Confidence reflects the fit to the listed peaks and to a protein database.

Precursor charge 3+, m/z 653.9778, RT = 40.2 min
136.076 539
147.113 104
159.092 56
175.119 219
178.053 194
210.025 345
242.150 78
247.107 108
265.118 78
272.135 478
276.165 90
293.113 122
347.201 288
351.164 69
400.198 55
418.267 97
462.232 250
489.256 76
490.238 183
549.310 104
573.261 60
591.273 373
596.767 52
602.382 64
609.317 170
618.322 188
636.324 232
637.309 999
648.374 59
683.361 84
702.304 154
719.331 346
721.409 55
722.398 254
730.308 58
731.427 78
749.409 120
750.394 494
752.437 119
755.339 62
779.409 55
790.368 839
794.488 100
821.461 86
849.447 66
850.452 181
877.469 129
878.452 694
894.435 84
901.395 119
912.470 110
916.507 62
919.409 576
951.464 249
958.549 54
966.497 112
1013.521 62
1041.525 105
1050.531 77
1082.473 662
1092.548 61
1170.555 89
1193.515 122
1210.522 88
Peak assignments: 175.119 y1, 276.165 y2, 347.201 y3, 462.232 y4, 591.273 y5, 719.331 y6, 790.368 y7, 919.409 y8, 1082.473 y9, 1210.522 y10, 272.135 b2, 490.238 b4, 637.309 b5, 750.394 b6, 878.452 b7, 1041.525 b8, 1170.555 b9, 573.261 y5-H2O, 702.304 y6-NH3, 351.164 y6-H2O^2, 901.395 y8-H2O, 1193.515 y10-NH3, 596.767 y10-H2O^2, 609.317 a5, 722.398 a6, 850.452 a7, 1013.521 a8, 242.150 int(IQ), 265.118 int(YE-CO), 293.113 int(YE), 136.076 Imm-Y
ID: RN[Deamidated]FAFIQYEAQEDATR
Confidence: 0.90
PTMs: deamidation on N2
Chemical formula: C86H126N24O29
Calculated mass: 1958.9123 Da
Explained intensity: 72%
Bonds covered: 13 of 15
Precursor neutral mass: 1958.912 Da
Order not fixed by the main ion series: R1-N2, F3-A4

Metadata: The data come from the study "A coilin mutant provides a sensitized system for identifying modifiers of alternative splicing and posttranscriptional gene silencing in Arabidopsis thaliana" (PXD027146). The sample material stems from Arabidopsis thaliana. Sample conditions: strain: Col-0; material: seedlings; time: 2 weeks old. Protein cleavage by trypsin. MS/MS on Q Exactive, fragmentation by HCD.